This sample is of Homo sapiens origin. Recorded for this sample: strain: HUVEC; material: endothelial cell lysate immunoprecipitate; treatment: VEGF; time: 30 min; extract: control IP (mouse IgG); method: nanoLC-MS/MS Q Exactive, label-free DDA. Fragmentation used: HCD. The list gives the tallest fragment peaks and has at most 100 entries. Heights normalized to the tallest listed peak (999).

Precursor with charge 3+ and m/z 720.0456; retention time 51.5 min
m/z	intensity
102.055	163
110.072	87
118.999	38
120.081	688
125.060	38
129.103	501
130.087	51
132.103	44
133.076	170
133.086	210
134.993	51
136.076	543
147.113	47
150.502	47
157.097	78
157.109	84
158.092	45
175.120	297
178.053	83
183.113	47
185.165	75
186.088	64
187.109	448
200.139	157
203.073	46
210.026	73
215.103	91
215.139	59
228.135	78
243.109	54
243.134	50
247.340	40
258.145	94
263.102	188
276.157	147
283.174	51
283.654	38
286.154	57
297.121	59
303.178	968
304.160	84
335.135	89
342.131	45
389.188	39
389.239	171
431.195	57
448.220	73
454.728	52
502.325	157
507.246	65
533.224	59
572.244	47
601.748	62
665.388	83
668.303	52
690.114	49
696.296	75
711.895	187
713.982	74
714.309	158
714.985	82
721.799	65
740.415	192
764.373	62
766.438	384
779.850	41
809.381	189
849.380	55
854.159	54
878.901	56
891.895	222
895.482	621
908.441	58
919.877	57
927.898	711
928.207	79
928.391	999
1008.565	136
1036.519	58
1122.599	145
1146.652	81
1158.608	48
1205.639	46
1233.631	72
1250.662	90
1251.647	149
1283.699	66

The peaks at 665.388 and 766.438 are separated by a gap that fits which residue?
Measured gap 101.050 versus residue mass 101.048: a match to threonine (T).

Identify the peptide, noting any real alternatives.
FDVNGYIVGANIETYLLEK, high, 99%

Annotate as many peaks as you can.
imm(E) 102.055, imm(F) 120.081, y1-H2O 129.103, y1-NH3 130.087, imm(Y) 136.076, y1 147.113, VGA internal 228.135, GAN internal 243.109, y2-H2O 258.145, b2 263.102, y2 276.157, NGY internal 335.135, y3 389.239, NGYI internal 448.220, y4 502.325, IETY internal 507.246, y5 665.388, a6 668.303, b6 696.296, y6 766.438, b7 809.381, y7 895.482, b8 908.441, y8 1008.565, b10 1036.519, y9 1122.599, y11-NH3 1233.631, y11 1250.662

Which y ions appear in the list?
y1, y2, y3, y4, y5, y6, y7, y8, y9 and y11.